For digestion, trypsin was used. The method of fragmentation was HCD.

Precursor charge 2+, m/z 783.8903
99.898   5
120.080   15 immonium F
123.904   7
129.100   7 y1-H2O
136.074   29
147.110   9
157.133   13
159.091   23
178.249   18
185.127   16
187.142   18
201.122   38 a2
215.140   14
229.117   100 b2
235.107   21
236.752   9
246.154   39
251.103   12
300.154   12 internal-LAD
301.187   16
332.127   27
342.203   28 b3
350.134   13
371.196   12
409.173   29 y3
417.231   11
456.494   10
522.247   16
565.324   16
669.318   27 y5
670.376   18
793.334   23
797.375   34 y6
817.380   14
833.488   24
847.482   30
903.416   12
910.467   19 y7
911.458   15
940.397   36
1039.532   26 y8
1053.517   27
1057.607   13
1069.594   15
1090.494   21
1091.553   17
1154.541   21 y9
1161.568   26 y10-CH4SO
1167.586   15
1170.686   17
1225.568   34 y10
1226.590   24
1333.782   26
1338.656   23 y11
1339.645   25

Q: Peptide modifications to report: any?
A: Yes (oxidation on M11).

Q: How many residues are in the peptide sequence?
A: 13 residues in total.

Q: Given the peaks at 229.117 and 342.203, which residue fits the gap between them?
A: Delta = 113.086; match: leucine or isoleucine (L/I) (residue mass 113.084).

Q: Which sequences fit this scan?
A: VELADELQFIM[Oxidation]DK (confidence 0.99)

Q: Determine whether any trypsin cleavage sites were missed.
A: None present.

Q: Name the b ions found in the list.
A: b2 and b3.

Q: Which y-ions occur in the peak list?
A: y3, y5, y6, y7, y8, y9, y10 and y11.

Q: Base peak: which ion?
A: You are looking at b2 at m/z 229.117, which corresponds to the first 2 residues (VE), charge 1+.